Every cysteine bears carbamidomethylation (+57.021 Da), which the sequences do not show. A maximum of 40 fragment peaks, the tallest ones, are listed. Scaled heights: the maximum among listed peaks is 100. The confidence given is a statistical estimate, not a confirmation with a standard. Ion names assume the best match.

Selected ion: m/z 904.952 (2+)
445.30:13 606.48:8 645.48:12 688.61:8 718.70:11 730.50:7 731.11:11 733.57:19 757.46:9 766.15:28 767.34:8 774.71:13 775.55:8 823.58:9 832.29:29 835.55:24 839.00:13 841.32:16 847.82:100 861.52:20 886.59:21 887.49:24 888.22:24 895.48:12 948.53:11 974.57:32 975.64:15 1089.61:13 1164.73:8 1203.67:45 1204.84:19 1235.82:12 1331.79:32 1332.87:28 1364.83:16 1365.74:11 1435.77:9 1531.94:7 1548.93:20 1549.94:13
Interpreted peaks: y4 445.30 | y6 645.48 | y7 774.71 | y8 861.52 | y9 974.57 | y10 1089.61 | y11 1203.67 | y12 1331.79 | y13 2+ 730.50 | y15 2+ 847.82 | b5 606.48 | b7 835.55 | b8 948.53 | b10 1164.73 | b11 1235.82 | b12 1364.83 | b13 1435.77 | b13 2+ 718.70 | b14 1548.93 | b15 2+ 832.29 | b14-NH3 1531.94 | y14 2+ or b14-H2O 2+ 766.15 | y7 iso1 775.55 | y9 iso1 975.64 | y11 iso1 1204.84 | y12 iso1 1332.87 | b12 iso1 1365.74 | b14 iso1 1549.94
Proposed peptide: DYAKKNDLSEAEAINK, probability 99%
Mods: none
Cleavages seen: 14 of 15
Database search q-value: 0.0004
Protein: Phosphomethylpyrimidine synthase (thiC, P45740)
Protein positions: 557-572
Precursor neutral mass: 1807.889 Da
Stretches of unproven order: Y2-A3

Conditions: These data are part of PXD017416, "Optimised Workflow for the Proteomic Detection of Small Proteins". Biological source: Bacillus subtilis subsp. subtilis str. 168. Sample details: strain: 168 trp+; material: cells (intracellular proteins); extract: Arg-C digest; method: LTQ Orbitrap Elite, CID. Which fragmentation method? CID. Expect fragment mass errors of up to 0.5 m/z.